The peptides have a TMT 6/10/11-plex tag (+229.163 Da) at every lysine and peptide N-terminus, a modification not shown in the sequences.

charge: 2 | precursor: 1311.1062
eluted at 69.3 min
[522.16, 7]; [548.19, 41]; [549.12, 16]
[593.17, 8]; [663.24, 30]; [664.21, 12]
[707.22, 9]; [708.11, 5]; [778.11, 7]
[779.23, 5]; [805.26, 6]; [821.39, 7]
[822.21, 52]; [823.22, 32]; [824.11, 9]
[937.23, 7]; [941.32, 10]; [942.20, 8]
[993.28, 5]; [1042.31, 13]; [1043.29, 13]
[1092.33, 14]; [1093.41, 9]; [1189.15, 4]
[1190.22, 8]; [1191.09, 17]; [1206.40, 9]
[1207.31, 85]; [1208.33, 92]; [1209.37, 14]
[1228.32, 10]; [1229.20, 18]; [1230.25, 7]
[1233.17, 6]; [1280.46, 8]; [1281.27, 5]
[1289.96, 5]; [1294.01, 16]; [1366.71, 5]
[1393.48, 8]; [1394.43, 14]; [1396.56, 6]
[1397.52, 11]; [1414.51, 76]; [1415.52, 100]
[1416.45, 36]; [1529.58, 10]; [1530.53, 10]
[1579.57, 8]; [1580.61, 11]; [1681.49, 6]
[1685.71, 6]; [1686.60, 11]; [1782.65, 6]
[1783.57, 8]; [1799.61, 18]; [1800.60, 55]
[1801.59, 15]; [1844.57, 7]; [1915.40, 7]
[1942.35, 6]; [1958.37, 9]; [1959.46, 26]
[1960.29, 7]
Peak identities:
- y3, 548.19
- y4, 663.24
- y5, 778.11
- y6, 941.32
- y7, 1042.31
- y8, 1228.32
- y10, 1414.51
- y11, 1529.58
- y13, 1685.71
- y14, 1799.61
- b2, 522.16
- b3, 593.17
- b4, 707.22
- b5, 822.21
- b7, 993.28
- b8, 1092.33
- b9, 1207.31
- b11, 1393.48
- b12, 1579.57
- y10-H2O, 1396.56
- y10-NH3, 1397.52
- y14-NH3, 1782.65
- b5-NH3, 805.26
- y3+i, 549.12
- y4+i, 664.21
- b4+i, 708.11
- b5+i, 823.22
- b8+i, 1093.41
- y11+i, 1530.53
- y14-NH3+i, 1783.57
Peptide: Q(deam)YANDNGVDGEWTYDDATK
Estimated probability: 65%
Runners-up: QYAN(deam)DNGVDGEWTYDDATK, 20%; QYANDN(deam)GVDGEWTYDDATK, 5%
From protein: Immunoglobulin G-binding protein G (spg, P06654)

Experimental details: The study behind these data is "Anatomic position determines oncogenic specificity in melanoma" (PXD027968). Biological source: Homo sapiens. Sample conditions: strain: WM3918; material: melanoma cells; genotype: CRKL overexpression; extract: anti-V5 immunoprecipitation; multiplexed groups: V5-tagged CRKL bait (6 replicates) and untagged CRKL control (5 replicates). Digestion of the proteins employed trypsin. Run on Orbitrap Fusion Lumos, fragmented with CID. Low-resolution MS/MS; allow 0.5 m/z on fragment masses.